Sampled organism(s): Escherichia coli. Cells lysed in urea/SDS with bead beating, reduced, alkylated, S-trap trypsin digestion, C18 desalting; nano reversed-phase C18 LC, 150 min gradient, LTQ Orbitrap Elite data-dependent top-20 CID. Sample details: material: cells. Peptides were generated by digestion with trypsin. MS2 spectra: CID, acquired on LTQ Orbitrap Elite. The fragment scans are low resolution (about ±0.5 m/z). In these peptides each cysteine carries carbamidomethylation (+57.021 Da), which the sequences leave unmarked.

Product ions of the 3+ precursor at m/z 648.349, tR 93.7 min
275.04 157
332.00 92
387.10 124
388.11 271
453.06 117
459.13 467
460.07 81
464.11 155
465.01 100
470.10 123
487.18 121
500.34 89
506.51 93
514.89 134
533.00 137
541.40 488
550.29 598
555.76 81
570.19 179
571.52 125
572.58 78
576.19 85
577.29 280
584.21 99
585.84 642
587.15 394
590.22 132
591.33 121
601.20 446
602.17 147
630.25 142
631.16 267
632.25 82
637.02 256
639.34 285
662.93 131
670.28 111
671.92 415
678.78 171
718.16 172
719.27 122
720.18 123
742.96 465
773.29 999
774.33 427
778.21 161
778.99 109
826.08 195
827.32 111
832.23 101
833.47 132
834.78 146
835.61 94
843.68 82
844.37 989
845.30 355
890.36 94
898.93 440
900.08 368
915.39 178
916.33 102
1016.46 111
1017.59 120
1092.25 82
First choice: MKNINPTQTAAWQALQK
Probability correct: 99%
Could also be: n/a
Modifications: none; Formula: C85H139N25O25S; Calculated monoisotopic mass: 1942.0095 Da; Matched intensity: 67%; Bond coverage: 11 of 16; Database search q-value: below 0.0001; Organism: Escherichia coli; Order not fixed by the main ion series: M1-I4, P6-Q8
Marked peaks: 275.04 y2 | 387.10 y6(2+) | 388.11 y3 | 459.13 y4 | 460.07 y4 M+1 | 464.11 b8(2+) | 470.10 b4-17 | 487.18 b4 | 514.89 b9(2+) | 541.40 b10-18(2+) | 550.29 b10(2+) | 570.19 y5-17 | 584.21 b5-17 | 585.84 b11(2+) | 587.15 y5 | 601.20 b5 | 602.17 b5 M+1 | 671.92 y12(2+) | 678.78 b12(2+) | 742.96 b13(2+) | 773.29 y6 | 774.33 y6 M+1 | 778.21 b14(2+) | 834.78 b15(2+) | 844.37 y7 | 845.30 y7 M+1 | 898.93 b16(2+) | 915.39 y8 | 916.33 y8 M+1 | 1016.46 y9